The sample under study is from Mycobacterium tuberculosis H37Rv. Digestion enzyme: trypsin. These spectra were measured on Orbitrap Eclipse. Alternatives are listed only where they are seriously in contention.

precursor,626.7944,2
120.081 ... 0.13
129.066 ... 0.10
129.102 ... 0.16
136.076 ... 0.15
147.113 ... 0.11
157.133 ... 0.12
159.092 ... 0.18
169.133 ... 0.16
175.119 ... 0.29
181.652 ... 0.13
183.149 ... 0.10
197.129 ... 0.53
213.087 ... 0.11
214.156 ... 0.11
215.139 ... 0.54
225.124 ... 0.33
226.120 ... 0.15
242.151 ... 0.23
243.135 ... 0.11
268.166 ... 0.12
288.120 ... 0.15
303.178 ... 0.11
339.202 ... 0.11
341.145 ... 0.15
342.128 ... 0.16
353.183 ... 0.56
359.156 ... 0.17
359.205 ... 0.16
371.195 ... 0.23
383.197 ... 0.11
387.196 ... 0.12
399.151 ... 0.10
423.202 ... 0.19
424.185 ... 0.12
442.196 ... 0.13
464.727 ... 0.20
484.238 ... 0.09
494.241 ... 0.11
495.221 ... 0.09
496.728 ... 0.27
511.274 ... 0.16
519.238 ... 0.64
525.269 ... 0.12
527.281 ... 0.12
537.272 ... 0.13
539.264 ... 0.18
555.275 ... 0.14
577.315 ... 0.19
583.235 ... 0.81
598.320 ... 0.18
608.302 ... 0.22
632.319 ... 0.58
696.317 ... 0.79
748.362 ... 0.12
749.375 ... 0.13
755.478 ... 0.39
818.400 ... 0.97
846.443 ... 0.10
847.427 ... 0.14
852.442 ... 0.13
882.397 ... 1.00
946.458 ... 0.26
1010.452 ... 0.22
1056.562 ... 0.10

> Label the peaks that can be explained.
175.12 is y(1), 423.20 is y(3), 583.24 is y(4), 696.32 is y(5), 882.40 is y(6), 1010.45 is y(7), 243.14 is b(2), 371.20 is b(3), 359.21 is y(3)-CH4SO, 519.24 is y(4)-CH4SO, 632.32 is y(5)-CH4SO, 818.40 is y(6)-CH4SO, 946.46 is y(7)-CH4SO, 496.73 is y(7)-H2O 2+, 225.12 is b(2)-H2O, 353.18 is b(3)-H2O, 539.26 is b(4)-H2O, 215.14 is a(2), 159.09 is immonium W

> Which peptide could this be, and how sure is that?
ELQWLC[Carbamidomethyl]TM[Oxidation]R (very high)